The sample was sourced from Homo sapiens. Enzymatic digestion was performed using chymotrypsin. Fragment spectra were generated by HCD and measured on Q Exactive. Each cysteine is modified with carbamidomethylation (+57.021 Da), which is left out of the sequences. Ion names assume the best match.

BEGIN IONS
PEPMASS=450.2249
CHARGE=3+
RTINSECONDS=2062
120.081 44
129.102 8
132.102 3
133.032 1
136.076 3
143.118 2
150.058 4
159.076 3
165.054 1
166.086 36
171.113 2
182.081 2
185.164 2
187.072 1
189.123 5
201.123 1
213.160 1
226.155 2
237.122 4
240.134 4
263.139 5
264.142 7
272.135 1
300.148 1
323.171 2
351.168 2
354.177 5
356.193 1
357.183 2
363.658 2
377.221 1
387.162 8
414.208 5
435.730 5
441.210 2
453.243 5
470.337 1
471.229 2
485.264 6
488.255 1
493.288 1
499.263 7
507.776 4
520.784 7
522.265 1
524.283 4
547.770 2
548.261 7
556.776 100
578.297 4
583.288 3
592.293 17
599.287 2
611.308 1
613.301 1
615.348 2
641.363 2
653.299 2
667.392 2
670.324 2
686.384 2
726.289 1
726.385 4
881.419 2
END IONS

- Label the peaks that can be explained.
  y1 +F	166.09
y2 +A	237.12
b2 +RD	272.14
b3 +D	387.16
b6++ +IGR	357.18
b7++ +N	414.21
b9++ +AV	499.26
b10++ +D	556.78
b11++ +A	592.29
b8-NH3	881.42
b8-NH3++	441.21
b10-H2O++	547.77
b10-NH3++	548.26
b11-H2O++	583.29
internal IG-CO	143.12
internal DA-CO	159.08
internal IG	171.11
internal DA	187.07
immonium F	120.08

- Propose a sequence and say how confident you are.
  RDDIGRNAVDAF - 99%